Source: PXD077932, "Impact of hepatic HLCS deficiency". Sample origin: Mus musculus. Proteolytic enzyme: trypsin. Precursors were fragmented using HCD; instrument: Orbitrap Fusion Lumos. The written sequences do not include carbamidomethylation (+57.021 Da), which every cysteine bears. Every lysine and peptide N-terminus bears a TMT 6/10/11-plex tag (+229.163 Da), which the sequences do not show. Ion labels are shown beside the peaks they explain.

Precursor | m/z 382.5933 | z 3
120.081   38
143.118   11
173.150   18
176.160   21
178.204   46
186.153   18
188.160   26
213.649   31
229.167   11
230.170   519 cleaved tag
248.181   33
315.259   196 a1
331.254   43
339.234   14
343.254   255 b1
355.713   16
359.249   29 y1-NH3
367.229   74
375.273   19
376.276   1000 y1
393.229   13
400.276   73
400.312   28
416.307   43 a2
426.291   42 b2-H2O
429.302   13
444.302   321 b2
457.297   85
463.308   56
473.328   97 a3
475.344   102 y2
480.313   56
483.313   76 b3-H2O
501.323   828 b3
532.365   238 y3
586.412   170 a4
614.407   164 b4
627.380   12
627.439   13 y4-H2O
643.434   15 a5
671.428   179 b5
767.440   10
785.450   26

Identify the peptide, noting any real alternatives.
{"ITGLGVK": "secure"}

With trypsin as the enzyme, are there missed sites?
No.